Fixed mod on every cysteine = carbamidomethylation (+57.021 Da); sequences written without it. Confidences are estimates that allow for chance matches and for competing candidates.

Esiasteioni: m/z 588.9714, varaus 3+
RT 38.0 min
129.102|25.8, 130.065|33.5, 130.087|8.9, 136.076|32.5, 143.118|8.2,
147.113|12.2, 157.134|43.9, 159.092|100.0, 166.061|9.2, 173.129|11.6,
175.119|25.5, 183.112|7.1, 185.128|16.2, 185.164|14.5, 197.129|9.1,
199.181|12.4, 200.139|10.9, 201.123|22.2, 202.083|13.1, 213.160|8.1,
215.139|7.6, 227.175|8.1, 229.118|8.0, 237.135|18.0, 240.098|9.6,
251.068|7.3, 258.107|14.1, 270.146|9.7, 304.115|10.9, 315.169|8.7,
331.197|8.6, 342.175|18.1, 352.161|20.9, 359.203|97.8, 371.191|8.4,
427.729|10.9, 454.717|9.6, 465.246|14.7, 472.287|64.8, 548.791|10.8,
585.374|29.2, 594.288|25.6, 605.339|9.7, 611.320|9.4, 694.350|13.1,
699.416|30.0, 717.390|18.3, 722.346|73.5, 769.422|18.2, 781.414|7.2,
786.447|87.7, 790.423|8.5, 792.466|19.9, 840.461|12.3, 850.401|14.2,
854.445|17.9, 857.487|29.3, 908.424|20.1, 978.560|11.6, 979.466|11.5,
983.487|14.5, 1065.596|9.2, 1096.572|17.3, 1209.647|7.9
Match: VHDIEQWASNLLPSR, probability 99%
Mods: none | Formula: C78H121N23O24 | Intensity explained: 62% | Bonds covered: 12 of 14 | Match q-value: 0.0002 | From protein: 40S ribosomal protein S15a (pdam_00000557, A0A3M6TYB3)
Peak labels: imm. W 159.092, y1 175.119, int(LL-CO) 199.181, int(DI-CO) 201.123, int(SN) 202.083, int(LL) 227.175, int(DI) 229.118, b2 237.135, int(EQ-H2O) 240.098, int(EQ) 258.107, y3-NH3 342.175, b3 352.161, y3 359.203, int(IEQ) 371.191, b7 2+ 454.717, b4 465.246, y4 472.287, y5 585.374, b5 594.288, a6 694.350, y6 699.416, b6 722.346, y7-NH3 769.422, y7 786.447, y8-NH3 840.461, y8 857.487, b7 908.424, b8 979.466
Further peaks fit a co-eluting peptide: AIEQIILEHSDILNR, charge 3, m/z 588.66; its peaks: b2 185.128, y6 717.390, y7 854.445, y8 983.487, y9 1096.572

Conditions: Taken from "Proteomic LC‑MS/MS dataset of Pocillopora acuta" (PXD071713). The biological source of the sample is Pocillopora acuta. Sample conditions: material: whole larvae (pool of 10); time: stage 4 settler. Digestion: trypsin. Instrument and fragmentation method: Q Exactive HF, HCD.